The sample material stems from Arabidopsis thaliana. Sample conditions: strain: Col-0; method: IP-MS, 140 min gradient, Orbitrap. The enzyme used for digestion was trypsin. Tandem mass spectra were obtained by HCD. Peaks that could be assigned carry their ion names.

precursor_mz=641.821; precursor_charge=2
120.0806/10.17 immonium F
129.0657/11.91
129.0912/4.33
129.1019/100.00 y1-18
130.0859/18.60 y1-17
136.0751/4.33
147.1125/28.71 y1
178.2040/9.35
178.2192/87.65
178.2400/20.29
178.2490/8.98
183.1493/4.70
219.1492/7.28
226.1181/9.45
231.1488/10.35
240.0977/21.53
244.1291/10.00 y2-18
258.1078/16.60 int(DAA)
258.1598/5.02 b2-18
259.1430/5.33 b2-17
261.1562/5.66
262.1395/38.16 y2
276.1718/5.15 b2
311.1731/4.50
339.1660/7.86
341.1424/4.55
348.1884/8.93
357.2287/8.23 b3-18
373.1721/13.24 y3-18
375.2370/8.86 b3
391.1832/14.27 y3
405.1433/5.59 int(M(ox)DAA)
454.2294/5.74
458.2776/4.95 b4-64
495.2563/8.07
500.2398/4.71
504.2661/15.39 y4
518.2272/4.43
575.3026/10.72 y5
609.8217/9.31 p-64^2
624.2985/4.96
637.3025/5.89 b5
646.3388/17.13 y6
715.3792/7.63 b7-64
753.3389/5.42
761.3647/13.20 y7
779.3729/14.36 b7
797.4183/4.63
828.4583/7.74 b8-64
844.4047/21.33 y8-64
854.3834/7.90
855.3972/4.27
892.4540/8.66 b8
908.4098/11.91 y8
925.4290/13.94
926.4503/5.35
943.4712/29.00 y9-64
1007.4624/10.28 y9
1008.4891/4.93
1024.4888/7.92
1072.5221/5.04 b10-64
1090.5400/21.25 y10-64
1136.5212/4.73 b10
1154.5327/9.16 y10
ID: KFVM(ox)DAALEDK
Reliability: 0.99
Calculated mass: 1281.6275 Da | Explained intensity: 62% | Bonds covered: 10 of 10 | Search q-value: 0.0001 | Residues whose order the peaks leave open: none